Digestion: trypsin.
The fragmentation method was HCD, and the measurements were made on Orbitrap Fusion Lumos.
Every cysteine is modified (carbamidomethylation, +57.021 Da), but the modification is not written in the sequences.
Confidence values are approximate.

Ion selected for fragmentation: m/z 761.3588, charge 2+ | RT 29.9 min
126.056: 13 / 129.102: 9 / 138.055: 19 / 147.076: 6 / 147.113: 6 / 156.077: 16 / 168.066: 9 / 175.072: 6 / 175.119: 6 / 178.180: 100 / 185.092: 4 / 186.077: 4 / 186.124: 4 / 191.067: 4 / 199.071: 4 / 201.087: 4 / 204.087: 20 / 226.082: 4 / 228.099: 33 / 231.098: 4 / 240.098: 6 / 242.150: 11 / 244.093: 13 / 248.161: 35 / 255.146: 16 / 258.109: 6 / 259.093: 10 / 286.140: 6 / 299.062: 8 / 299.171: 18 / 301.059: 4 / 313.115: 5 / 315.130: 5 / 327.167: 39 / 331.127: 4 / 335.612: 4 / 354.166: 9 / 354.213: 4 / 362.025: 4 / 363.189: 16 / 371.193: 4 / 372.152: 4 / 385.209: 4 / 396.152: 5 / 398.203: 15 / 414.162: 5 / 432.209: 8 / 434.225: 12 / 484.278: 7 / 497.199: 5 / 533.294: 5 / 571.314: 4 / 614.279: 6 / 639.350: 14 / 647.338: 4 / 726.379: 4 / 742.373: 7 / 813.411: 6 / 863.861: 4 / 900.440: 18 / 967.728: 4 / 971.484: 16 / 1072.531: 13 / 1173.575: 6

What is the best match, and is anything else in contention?
SSSSTTASSSPSTVVH 99%

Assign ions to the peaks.
147.076 a2+; 156.077 y1+; 175.072 b2+; 244.093 b3-H2O+; 255.146 y2+; 286.140 internal PST; 331.127 b4-H2O+; 354.213 y3+; 385.209 internal PSTV; 398.203 y8-H2O++; 484.278 internal PSTVV; 639.350 y6+; 726.379 y7+; 813.411 y8+; 900.440 y9+; 971.484 y10+; 1072.531 y11+; 1173.575 y12+

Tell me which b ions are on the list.
b2.